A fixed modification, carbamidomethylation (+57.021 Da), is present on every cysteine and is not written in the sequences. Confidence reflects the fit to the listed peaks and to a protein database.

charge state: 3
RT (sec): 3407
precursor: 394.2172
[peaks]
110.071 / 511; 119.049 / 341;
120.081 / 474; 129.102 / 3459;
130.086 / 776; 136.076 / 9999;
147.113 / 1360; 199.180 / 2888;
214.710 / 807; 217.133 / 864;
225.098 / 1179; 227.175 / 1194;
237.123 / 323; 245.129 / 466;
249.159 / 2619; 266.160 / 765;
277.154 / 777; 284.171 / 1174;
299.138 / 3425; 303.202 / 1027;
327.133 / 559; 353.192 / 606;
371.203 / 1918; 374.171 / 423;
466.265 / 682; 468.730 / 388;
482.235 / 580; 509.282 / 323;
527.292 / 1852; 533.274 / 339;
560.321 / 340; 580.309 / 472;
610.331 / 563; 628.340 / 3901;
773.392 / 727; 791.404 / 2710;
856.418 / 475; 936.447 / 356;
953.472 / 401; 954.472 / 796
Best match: ILYYTGVSHK
ID confidence: 99%
Mods: none | Monoisotopic mass: 1179.6288 Da | Precursor mass error: +0.8 ppm | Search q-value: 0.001
Fragment matches: 110.071 (immonium H), 129.102 (y1-H2O), 130.086 (y1-NH3), 136.076 (immonium Y), 147.113 (y1), 199.180 (a2), 225.098 (int(SH)), 227.175 (b2), 249.159 (int(LY-CO)), 266.160 (y2-H2O), 277.154 (int(LY)), 284.171 (y2), 299.138 (int(YY-CO)), 327.133 (int(YY)), 353.192 (y3-H2O), 371.203 (y3), 468.730 (y8-H2O 2+), 509.282 (y5-H2O), 527.292 (y5), 610.331 (y6-H2O), 628.340 (y6), 773.392 (y7-H2O), 791.404 (y7), 954.472 (y8)

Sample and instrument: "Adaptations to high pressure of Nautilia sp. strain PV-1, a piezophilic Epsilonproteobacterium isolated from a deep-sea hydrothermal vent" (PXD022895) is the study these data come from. The sample under study is from Nautilia sp. PV-1. The study examines how hydrostatic pressure affects protein expression in a piezophilic, thermophilic, chemolithoautotrophic deep-sea vent bacterium. Cells were grown in a high-pressure continuous culture at high pressure (20 MPa) and low pressure, and in low-pressure batch culture, and compared by label-free spectral-counting proteomics with two biological and two technical replicates. Recorded for this sample: strain: PV-1; material: cells; genome: NZ_CP026530. Proteins were subjected to digestion with trypsin. The mass spectrometer was Q Exactive HF.